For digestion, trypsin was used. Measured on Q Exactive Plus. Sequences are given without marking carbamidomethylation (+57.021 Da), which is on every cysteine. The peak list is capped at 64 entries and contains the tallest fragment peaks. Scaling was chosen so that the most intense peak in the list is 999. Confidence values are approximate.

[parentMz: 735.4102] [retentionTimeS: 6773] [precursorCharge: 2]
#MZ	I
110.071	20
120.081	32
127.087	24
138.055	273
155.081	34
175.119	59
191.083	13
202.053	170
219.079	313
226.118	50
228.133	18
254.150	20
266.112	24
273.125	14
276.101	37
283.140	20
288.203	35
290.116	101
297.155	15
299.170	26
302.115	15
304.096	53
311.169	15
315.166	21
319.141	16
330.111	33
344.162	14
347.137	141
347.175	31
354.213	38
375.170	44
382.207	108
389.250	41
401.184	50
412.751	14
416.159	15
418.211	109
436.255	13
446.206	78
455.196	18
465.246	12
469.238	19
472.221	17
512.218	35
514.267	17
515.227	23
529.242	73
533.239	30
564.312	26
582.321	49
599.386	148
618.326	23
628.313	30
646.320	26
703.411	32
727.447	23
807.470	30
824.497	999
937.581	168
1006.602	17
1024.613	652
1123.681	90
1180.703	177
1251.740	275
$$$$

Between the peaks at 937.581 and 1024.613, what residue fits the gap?
It works out to 87.032, which fits serine (S) (residue mass 87.032).

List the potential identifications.
1) AM[+15.9949]AGVSLPQPLTIR (99%)

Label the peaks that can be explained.
824.50 y7, 1024.61 y9, 219.08 b2, 1251.74 y12, 1180.70 y11, 937.58 y8, 599.39 y5, 347.14 b4, 418.21 a5, 382.21 b5-CH4SO, 290.12 b3, 1123.68 y10, 446.21 b5, 175.12 y1, 226.12 b3-CH4SO, 582.32 b7-CH4SO, 375.17 internal-M[+15.9949]AGV, 389.25 y3, 276.10 internal-M[+15.9949]AG, 288.20 y2, 155.08 b2-CH4SO, 703.41 parent-CH4SO 2+, 533.24 b6, 807.47 y7-NH3, 628.31 b7-H2O, 646.32 b7, 618.33 a7, 727.45 y6, 515.23 b6-H2O, 315.17 internal-AGVS, 283.14 b4-CH4SO, 469.24 b6-CH4SO, 228.13 internal-AGV, 1006.60 y9-H2O, 319.14 a4, 412.75 y7 2+, 191.08 a2, 436.26 internal-LPQP

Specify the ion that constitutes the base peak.
Ion y7 is the peak at m/z 824.497: the last 7 residues (PQPLTIR), charge 1+.

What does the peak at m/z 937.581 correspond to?
Assignment for m/z 937.581: y8, i.e. the last 8 residues (LPQPLTIR), charge 1+.

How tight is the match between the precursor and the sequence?
The error is -0.9 ppm relative to the theoretical m/z of 735.4109.